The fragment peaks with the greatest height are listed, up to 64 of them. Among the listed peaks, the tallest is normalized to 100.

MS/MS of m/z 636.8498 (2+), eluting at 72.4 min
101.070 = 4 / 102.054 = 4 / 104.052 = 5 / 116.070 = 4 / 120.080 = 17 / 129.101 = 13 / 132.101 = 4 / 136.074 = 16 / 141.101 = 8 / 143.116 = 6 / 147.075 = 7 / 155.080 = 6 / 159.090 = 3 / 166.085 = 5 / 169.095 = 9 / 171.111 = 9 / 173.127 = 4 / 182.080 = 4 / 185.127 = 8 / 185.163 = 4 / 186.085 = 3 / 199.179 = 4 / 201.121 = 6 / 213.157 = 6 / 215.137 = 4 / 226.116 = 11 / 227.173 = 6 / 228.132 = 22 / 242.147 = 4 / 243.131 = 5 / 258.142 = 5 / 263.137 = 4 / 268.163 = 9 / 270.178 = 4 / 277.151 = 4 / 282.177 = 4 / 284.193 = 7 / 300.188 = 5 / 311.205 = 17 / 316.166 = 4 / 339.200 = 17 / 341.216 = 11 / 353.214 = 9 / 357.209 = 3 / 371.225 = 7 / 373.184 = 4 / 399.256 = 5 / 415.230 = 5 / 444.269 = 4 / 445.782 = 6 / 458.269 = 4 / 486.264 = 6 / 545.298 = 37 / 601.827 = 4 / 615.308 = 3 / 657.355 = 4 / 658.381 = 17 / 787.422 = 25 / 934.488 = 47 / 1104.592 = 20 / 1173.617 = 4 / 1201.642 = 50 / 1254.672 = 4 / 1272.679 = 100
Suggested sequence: APGLFELPSRSV (99%)
Modifications: none
Chemical formula: C58H93N15O17
Calculated monoisotopic mass: 1271.6874 Da
Share of listed intensity explained: 61%
Bond coverage: 7 of 11
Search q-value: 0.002
Taxon: Caenorhabditis elegans
Peak annotations:
102.05,immonium E
120.08,immonium F
141.10,a2
169.10,b2
226.12,b3
268.16,PGL internal
311.21,a4
339.20,b4
415.23,PGLF internal
458.27,a5
486.26,b5
545.30,y5
615.31,b6
657.36,PGLFEL internal
658.38,y6
787.42,y7
934.49,y8
1104.59,y10
1201.64,y11
1272.68,precursor

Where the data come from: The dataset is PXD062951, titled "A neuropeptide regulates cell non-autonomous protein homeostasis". Derived from Caenorhabditis elegans. Sample conditions: material: whole worms (adult hermaphrodites); time: day 2 of adulthood; medium: liquid culture with E. coli OP50; extract: methanol/water/acetic acid peptide extract, delipidated, size-excluded, C18 desalted. Undigested sample; no protease applied. What were the spectra measured on? Q Exactive.